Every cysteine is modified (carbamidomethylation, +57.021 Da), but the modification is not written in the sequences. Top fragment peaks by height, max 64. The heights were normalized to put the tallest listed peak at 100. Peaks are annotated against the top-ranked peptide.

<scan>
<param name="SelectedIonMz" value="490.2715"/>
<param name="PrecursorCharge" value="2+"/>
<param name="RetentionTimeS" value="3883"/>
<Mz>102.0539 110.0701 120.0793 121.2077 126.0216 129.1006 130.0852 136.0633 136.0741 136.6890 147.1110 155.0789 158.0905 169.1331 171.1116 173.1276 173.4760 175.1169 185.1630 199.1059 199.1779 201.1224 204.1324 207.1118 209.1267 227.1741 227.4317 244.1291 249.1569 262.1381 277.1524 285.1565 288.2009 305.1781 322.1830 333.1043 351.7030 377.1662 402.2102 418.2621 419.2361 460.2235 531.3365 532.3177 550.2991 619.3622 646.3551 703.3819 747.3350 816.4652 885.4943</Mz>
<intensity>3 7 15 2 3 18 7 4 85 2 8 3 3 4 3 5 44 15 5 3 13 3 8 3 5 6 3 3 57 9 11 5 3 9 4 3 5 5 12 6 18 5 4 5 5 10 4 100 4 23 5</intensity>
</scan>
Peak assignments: 120.0793 [imm F]; 136.0741 [imm Y]; 158.0905 [y1-NH3]; 171.1116 [internal-LG]; 175.1169 [y1]; 249.1569 [a2]; 277.1524 [b2]; 322.1830 [y2]; 402.2102 [y3-NH3]; 419.2361 [y3]; 532.3177 [y4]; 646.3551 [y5]; 703.3819 [y6]; 816.4652 [y7]
Best match: YLGNLPFR, secure, 99%
Modifications: none
Calculated mass: 978.5287 Da
Intensity explained: 60%
Cleavages seen: 7 of 7
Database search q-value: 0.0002
Neutral mass: 978.528 Da
Order not shown by the fragments: none

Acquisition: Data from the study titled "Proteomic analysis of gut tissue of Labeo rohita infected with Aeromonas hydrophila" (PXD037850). Sample species: Labeo rohita. Sample details: material: intestine tissue; treatment: vehicle (PBS injection); time: 48 hours post infection. Cleavage enzyme: trypsin. Peptides were fragmented with HCD and the spectra were recorded on Orbitrap Fusion.